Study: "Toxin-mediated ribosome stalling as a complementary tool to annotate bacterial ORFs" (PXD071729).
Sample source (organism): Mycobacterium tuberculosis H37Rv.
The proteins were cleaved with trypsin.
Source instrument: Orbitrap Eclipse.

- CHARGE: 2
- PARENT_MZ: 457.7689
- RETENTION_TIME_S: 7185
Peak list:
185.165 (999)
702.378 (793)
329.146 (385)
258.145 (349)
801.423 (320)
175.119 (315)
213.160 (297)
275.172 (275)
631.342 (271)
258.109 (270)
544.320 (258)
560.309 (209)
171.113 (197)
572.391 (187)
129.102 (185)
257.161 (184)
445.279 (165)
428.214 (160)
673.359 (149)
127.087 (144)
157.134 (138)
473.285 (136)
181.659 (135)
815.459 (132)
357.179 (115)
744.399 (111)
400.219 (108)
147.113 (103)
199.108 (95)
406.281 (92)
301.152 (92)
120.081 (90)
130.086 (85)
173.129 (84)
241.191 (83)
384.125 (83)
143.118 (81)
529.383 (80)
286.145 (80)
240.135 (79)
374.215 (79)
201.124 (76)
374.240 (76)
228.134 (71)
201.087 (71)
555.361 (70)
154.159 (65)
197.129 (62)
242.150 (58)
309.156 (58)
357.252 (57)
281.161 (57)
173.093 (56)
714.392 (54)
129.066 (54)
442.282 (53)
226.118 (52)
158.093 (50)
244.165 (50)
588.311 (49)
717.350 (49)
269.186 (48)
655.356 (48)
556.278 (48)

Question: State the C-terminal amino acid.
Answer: Residue: lysine (K).

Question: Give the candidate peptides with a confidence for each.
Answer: VLAADAVQK (prob. 99%)

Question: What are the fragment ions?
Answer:
129.102 → y1-H2O
130.086 → y1-NH3
147.113 → y1
185.165 → a2
213.160 → b2
257.161 → y2-H2O
258.109 → internal AAD
258.145 → y2-NH3
275.172 → y2
329.146 → internal AADA
357.179 → internal ADAV
374.240 → y3
445.279 → y4
560.309 → y5
631.342 → y6
702.378 → y7
815.459 → y8
Further peaks fit a co-eluting peptide: LGAEAVAQR (2+, m/z 457.76): b2 171.113, y1 175.119, b3 242.150, y3 374.215, y4 473.285, y5 544.320, y7 744.399, y8 801.423